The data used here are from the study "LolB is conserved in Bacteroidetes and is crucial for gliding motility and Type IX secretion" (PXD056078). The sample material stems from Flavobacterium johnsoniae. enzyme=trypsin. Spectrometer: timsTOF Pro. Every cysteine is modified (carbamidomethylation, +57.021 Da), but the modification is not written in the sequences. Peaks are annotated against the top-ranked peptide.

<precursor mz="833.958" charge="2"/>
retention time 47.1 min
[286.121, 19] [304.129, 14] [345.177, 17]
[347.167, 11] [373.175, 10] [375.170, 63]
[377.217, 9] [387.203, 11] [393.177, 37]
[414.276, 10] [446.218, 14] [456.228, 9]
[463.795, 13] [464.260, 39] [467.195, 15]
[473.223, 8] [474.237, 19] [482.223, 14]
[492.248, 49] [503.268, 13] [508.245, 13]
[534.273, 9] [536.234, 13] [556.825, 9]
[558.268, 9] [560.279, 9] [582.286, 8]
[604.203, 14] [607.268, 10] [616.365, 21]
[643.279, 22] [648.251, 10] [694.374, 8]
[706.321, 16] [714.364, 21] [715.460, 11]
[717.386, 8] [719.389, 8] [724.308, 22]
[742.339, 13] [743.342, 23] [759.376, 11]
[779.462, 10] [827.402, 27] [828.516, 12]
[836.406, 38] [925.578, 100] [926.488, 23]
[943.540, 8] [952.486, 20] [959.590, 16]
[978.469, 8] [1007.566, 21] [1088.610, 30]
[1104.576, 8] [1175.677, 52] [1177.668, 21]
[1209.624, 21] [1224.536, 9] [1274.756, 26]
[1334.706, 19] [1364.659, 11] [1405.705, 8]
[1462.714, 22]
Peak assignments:
616.365  y5
828.516  y7
925.578  y8
1175.677  y10
1274.756  y11
393.177  b4
492.248  b5
742.339  b7
952.486  b9
304.129  b3-18
375.170  b4-18
474.237  b5-18
345.177  internal-SSAV
Possible peptides:
* FSSAVSYPIVIDLQK, probability 90%
Mods: none | Share of listed intensity explained: 37% | Bonds covered: 6 of 14 | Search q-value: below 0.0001 | Protein match: MG2 domain-containing protein (Fjoh_1434, A5FK07) | Position in protein: 214-228 | Residues whose order the peaks leave open: F1-A4, S6-Y7, I11-K15